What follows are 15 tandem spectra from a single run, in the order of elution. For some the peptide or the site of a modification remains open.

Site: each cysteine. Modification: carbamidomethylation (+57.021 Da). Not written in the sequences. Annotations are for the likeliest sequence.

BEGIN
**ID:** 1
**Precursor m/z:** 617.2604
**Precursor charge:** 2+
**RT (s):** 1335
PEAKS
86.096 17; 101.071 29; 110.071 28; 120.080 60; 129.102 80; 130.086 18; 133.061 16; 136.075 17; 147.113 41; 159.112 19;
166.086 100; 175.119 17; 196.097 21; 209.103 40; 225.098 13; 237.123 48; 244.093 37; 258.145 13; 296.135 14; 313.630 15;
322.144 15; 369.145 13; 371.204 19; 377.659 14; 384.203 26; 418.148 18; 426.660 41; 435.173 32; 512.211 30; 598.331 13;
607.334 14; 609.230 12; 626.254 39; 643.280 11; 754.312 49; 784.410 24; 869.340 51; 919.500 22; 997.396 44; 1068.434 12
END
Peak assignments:
166.086,y1
120.080,immonium F
869.340,b8
754.312,b7
237.123,y2
997.396,b9
426.660,b8-17^2+
209.103,b2
626.254,b6
244.093,int. QD
435.173,b8^2+
512.211,b5
101.071,immonium Q
110.071,immonium H
313.630,b6^2+
377.659,b7^2+
296.135,b3
369.145,b7-17^2+
225.098,int. HS
609.230,b6-17
1068.434,b10
Best match: AHSTDNQDQAF (0.99)
Mods: none | Formula: C50H72N16O21 | Backbone bonds with an ion: 8 of 10 | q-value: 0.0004 | Observed mass: 1232.506 Da | Order not fixed by the main ion series: A1-H2, T4-D5

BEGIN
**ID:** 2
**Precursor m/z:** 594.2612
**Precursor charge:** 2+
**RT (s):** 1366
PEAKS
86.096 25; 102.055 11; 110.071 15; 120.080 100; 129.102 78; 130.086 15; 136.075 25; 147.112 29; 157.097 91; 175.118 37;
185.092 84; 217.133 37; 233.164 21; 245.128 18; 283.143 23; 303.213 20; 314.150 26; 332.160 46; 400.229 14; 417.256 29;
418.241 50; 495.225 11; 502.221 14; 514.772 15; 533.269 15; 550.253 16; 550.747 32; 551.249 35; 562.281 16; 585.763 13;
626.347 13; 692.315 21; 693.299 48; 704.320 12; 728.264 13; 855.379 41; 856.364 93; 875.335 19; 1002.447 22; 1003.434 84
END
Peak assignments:
120.080,immonium F
856.364,y6
157.097,a2
1003.434,y7
185.092,b2
129.102,y1-18
418.241,y3
693.299,y5
332.160,b3
217.133,int. PF-28
551.249,y8^2+ M+1
550.747,y8^2+
147.112,y1
314.150,b3-18
136.075,immonium Y
303.213,y2
245.128,int. PF
130.086,y1-17
533.269,y4
400.229,y3-18
502.221,y7^2+
495.225,b4
Best match: SPFYCDN[Deamidated]RK (0.98)
Mods: deamidation on N7 | Formula: C51H74N14O17S | Backbone bonds with an ion: 8 of 8 | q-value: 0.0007 | Observed mass: 1186.508 Da | Order not fixed by the main ion series: none

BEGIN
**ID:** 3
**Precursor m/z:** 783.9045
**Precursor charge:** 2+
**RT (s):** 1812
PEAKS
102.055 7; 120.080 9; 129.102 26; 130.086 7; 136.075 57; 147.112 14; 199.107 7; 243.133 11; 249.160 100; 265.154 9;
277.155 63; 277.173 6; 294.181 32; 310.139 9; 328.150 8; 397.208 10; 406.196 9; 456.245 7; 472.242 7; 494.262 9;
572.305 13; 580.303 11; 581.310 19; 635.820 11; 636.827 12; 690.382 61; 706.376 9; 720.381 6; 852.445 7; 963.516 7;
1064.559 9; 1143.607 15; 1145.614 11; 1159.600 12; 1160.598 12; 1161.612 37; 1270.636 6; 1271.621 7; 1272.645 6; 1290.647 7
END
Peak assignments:
249.160,a2
277.155,b2
136.075,immonium Y
1161.612,y10
294.181,y2
129.102,y1-18
581.310,y10^2+
1143.607,y10-18
147.112,y1
572.305,y10-18^2+
636.827,y11-18^2+
243.133,int. LE
706.376,y6
406.196,b3
120.080,immonium F
494.262,y4
1064.559,y9
310.139,int. EPT-18
328.150,int. EPT
130.086,y1-17
102.055,immonium E
199.107,int. PT
456.245,int. PTEK
472.242,int. TEKP[Oxidation]
1290.647,y11
963.516,y8
1272.645,y11-18
Best match: YLEPTEKP[Oxidation]VAEFK (0.45)
Observed mass: 1565.794 Da

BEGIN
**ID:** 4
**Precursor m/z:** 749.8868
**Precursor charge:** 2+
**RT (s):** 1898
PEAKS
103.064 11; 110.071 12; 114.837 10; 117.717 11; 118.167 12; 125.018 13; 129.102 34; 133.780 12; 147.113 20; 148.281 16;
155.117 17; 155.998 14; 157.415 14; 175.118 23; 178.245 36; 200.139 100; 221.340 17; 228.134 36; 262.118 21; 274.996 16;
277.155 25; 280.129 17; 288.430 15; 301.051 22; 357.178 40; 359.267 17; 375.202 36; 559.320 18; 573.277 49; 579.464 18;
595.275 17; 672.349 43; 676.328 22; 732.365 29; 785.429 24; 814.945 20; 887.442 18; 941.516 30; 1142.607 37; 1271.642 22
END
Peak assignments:
200.139,a2
573.277,y4
672.349,y5
357.178,b3
1142.607,y10
228.134,b2
129.102,y1-18
941.516,y8
785.429,y6
1271.642,y11
147.113,y1
110.071,immonium H
Best match: NLESNGVIVHW[Dioxidation]AK (0.85)
Mods: dioxidation on W11 | Formula: C66H103N19O21 | Backbone bonds with an ion: 7 of 12 | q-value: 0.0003 | Observed mass: 1497.759 Da | Order not fixed by the main ion series: N1-L2, S4-N5, G6-V7, H10-A12

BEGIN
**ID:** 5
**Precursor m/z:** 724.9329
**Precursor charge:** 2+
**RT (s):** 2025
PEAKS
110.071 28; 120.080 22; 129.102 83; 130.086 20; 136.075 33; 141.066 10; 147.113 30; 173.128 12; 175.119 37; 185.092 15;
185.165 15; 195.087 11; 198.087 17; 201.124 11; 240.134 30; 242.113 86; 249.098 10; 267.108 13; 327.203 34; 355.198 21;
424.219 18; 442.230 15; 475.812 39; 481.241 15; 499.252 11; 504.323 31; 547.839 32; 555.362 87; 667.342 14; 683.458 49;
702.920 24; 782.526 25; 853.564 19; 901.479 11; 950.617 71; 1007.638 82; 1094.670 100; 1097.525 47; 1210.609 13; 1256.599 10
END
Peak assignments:
1094.670,y11
555.362,y5
242.113,b3
1007.638,y10
950.617,y9
683.458,y6
475.812,y9^2+
175.119,y1
327.203,a4
547.839,y11^2+
504.323,y10^2+
782.526,y7
355.198,b4
853.564,y8
424.219,b5-18
481.241,b6-18
442.230,b5
185.092,b2
667.342,b8
173.128,int. LS-28
201.124,int. LS
499.252,b6
Best match: [Delta:H(2)C(2)]-TGGLSGPAVKPVALR (0.85)
Mods: an acetaldehyde adduct on the N-terminus | Backbone bonds with an ion: 10 of 14 | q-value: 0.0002 | Observed mass: 1447.851 Da | Order not fixed by the main ion series: T1-G2, P11-L14

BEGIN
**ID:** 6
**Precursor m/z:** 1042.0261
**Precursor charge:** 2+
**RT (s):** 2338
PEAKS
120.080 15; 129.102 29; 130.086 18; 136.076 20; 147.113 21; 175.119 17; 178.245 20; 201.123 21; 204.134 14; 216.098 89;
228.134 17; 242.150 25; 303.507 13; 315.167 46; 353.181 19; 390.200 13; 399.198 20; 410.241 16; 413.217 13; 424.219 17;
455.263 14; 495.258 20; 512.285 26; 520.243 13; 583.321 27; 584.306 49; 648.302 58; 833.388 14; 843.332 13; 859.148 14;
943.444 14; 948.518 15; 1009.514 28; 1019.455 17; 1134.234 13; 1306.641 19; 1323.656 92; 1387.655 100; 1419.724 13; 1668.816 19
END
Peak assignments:
1387.655,y13
1323.656,y13-64
648.302,y5
584.306,y5-64
129.102,y1-18
583.321,b7
512.285,b6
242.150,int. GIA
147.113,y1
399.198,b5
495.258,b6-17
130.086,y1-17
1019.455,y9
948.518,b11-17
833.388,y7
Best match: AAAQGIAIPTAVADNAPM[Oxidation]NE[Methyl]K (0.35)
Observed mass: 2082.038 Da

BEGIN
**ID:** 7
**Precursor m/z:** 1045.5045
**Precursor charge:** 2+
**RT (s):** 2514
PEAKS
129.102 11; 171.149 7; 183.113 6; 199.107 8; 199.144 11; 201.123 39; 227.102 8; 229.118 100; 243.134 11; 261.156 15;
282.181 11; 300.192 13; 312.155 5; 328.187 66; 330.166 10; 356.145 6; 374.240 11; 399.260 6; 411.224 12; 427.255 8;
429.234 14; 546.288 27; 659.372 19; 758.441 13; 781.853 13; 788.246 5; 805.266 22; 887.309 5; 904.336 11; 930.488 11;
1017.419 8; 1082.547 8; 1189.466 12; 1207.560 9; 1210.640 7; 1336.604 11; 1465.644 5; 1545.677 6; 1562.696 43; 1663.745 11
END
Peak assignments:
229.118,b2
328.187,b3
1562.696,y14
201.123,a2
546.288,y5
659.372,y6
261.156,y2
429.234,int. EVVT
300.192,a3
758.441,y7
781.853,y14^2+
374.240,y3
1663.745,y15
930.488,y9
199.144,int. VV
129.102,y1-18
1336.604,y12
1207.560,y11
227.102,int. PE
199.107,int. TP
427.255,b4
171.149,int. VV-28
399.260,a4
356.145,int. PEE
1545.677,y14-17
1465.644,y13
Best match: VEVVTPEENM[Dioxidation]GDVIGDLNK (0.90)
Mods: dioxidation on M10 | Formula: C87H144N22O35S | Backbone bonds with an ion: 13 of 18 | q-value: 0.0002 | Observed mass: 2088.994 Da | Order not fixed by the main ion series: V1-E2, N9-M10, G11-D12, G15-D16, N18-K19

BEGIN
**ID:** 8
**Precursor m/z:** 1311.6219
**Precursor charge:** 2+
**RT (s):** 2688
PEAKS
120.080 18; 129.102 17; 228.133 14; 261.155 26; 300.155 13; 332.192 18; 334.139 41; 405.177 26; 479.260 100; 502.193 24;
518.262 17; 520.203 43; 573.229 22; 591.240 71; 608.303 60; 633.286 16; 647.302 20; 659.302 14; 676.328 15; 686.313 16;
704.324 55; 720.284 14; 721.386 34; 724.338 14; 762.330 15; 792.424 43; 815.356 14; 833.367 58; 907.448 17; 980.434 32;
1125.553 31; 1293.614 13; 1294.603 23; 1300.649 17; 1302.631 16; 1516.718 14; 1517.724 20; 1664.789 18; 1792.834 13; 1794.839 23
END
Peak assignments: no assignments
Best match: unassigned
Observed mass: 2621.229 Da

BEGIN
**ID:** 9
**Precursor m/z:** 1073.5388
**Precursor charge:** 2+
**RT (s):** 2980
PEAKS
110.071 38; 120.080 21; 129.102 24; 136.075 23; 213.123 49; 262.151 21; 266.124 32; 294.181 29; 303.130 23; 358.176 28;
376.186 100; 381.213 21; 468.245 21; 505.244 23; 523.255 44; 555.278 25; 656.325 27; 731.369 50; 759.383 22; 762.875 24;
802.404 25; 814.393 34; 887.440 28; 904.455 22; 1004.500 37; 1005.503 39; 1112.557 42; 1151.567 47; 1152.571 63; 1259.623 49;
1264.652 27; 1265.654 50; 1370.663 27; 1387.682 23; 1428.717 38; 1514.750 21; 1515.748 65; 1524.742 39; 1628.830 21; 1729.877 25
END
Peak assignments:
376.186,b3
213.123,b2
1259.623,y12
523.255,b4
1112.557,y11
1524.742,y14
110.071,immonium H
814.393,y8
266.124,int. HQ
294.181,y2
887.440,b7
358.176,b3-18
1370.663,y13-17
656.325,y6
555.278,y5
129.102,y1-18
762.875,y14^2+
136.075,immonium Y
505.244,b4-18
1387.682,y13
759.383,b6
381.213,y3
468.245,y4
120.080,immonium F
Best match: [Acetyl]-LGYFVHQFGLQSATSSSFK (0.85)
Mods: acetylation on the N-terminus | Formula: C100H144N24O29 | Backbone bonds with an ion: 13 of 18 | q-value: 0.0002 | Observed mass: 2145.063 Da | Order not fixed by the main ion series: L1-G2, G9-Q11, S12-A13, F18-K19

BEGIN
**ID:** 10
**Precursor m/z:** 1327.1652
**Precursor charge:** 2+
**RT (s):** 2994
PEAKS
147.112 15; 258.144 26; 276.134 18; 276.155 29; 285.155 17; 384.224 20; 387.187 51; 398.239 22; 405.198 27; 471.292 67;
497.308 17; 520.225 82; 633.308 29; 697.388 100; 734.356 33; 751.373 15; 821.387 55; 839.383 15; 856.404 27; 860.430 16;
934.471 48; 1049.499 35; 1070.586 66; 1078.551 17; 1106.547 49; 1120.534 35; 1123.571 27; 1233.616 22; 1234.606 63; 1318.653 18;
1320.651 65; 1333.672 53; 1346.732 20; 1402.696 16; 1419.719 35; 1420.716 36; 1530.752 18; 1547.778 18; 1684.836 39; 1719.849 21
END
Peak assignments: no assignments
Best match: no peptide assigned
Observed mass: 2652.316 Da

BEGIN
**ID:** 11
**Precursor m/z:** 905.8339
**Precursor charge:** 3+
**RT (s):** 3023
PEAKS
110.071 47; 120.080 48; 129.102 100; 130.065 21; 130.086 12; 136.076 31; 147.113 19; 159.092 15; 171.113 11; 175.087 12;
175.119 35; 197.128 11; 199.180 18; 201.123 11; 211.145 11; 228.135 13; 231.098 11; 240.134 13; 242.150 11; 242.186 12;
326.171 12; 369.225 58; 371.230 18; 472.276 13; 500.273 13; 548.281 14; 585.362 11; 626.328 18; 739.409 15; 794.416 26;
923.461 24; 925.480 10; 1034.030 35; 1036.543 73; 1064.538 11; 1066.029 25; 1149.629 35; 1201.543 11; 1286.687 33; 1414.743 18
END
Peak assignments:
1036.543,y9
120.080,immonium F
110.071,immonium H
1149.629,y10
175.119,y1
1286.687,y11
794.416,y7
923.461,y8
1414.743,y12
371.230,b3
548.281,y5
228.135,int. VQ
472.276,b4
242.186,b2
242.150,int. IQ
231.098,int. ET
585.362,b5
211.145,int. LP
Best match: IKETLPM[Oxidation]TKEIQHIIEFVQASSR via the M+1 peak (0.85)
Mods: oxidation on M7 | Formula: C120H200N32O37S | Backbone bonds with an ion: 12 of 22 | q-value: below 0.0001 | Observed mass: 2714.480 Da (M+1 peak) | Order not fixed by the main ion series: I1-K2, P6-I11, F17-V18, Q19-S22

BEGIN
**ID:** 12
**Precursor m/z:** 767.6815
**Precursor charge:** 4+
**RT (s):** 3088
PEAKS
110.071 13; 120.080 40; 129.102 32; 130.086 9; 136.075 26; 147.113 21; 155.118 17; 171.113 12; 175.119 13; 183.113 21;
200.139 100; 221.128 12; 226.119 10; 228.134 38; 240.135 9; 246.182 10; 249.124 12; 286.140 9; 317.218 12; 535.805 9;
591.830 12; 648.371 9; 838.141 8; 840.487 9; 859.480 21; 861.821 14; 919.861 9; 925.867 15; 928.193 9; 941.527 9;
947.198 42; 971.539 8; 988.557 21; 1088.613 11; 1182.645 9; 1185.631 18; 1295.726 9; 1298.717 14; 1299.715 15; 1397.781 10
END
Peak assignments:
200.139,a2
947.198,y26^3+
120.080,immonium F
228.134,b2
129.102,y1-18
147.113,y1
1185.631,y10
1299.715,y11 M+1
1298.717,y11
110.071,immonium H
317.218,y3
171.113,int. LG
246.182,y2
1397.781,y12
535.805,y9^2+
130.086,y1-17
928.193,y25^3+
971.539,y8
Best match: NLGSIADLTRLPSALFVIDVM[Oxidation]KEHIAVK via the M+1 peak (0.60) / NLGSIADLTRLPSALFVIDVMKEH[Oxidation]IAVK via the M+1 peak (0.30)
The site of the modification is ambiguous.
Observed mass: 3066.697 Da (M+1 peak)

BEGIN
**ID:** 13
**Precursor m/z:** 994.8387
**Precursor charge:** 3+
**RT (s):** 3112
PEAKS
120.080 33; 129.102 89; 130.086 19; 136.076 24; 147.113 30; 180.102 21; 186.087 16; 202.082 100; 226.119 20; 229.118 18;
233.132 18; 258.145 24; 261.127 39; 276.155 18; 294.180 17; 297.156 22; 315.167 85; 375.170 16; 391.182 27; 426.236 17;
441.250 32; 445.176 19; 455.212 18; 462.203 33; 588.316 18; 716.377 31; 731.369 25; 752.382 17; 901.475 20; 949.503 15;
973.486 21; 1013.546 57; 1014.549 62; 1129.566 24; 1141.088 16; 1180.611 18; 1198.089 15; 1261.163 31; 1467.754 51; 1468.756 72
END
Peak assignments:
202.082,b2
129.102,y1-18
315.167,b3
1468.756,y12 M+1
1014.549,y8 M+1
1013.546,y8
1467.754,y12
261.127,int. LM[Oxidation]
120.080,immonium F
462.203,b4
441.250,y3
716.377,y5
1261.163,y22^2+
147.113,y1
297.156,b3-18
130.086,y1-17
445.176,b4-17
233.132,int. LM[Oxidation]-28
455.212,int. PIED
588.316,y4
229.118,int. ID
294.180,y2
426.236,int. PTVQ
375.170,int. NLM[Oxidation]
186.087,int. QG
1198.089,b22^2+
Best match: SNLM[Oxidation]LQGVIDN[Deamidated]ANKPIEDPTVQFFFK (0.25) / SNLM[Oxidation]LQGVIDNAN[Deamidated]KPIEDPTVQFFFK (0.25) / SNLM[Oxidation]LQGVIDNANKPIEDPTVQFFFK via the M+1 peak (0.20) / SNLM[Oxidation]LQ[Deamidated]GVIDNANKPIEDPTVQFFFK (0.15)
Observed mass: 2981.494 Da

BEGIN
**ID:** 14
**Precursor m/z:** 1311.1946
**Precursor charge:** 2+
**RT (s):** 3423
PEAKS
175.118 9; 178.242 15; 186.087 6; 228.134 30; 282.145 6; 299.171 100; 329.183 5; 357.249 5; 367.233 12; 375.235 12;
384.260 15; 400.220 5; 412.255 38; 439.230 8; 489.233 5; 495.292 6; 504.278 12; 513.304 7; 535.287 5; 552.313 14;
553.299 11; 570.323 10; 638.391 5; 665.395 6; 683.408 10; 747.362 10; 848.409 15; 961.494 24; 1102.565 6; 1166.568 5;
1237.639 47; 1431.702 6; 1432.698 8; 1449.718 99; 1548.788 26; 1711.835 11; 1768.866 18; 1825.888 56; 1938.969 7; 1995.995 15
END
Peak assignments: no assignments
Best match: unidentified
Observed mass: 2620.375 Da

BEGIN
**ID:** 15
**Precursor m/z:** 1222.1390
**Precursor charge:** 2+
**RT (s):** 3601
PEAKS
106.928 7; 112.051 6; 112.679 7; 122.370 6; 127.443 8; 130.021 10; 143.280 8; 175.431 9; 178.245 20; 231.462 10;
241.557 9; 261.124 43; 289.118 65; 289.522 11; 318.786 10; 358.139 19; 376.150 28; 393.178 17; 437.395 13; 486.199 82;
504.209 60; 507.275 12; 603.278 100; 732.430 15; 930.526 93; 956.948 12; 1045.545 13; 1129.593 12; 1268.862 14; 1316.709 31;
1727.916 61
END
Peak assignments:
603.278,b5
930.526,y9
486.199,b4-18
289.118,b2
1727.916,y17
504.209,b4
261.124,a2
1316.709,y13
376.150,b3
358.139,b3-18
732.430,y7
1045.545,y10
Best match: [Delta:H(2)C(2)]-DFSQVIPSNIGLTDPTTSGLINK (0.40)
Observed mass: 2442.263 Da

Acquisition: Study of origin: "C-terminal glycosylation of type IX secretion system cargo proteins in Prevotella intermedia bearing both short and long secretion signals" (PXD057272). The material is from Prevotella intermedia ATCC 25611 = DSM 20706. Sample details: strain: ATCC 25611; medium: brain-heart infusion and tryptic soy broth with hemin, vitamin K and cysteine; time: 24 h growth. Digestion of the proteins employed trypsin. The measurements were made on Orbitrap Fusion Lumos.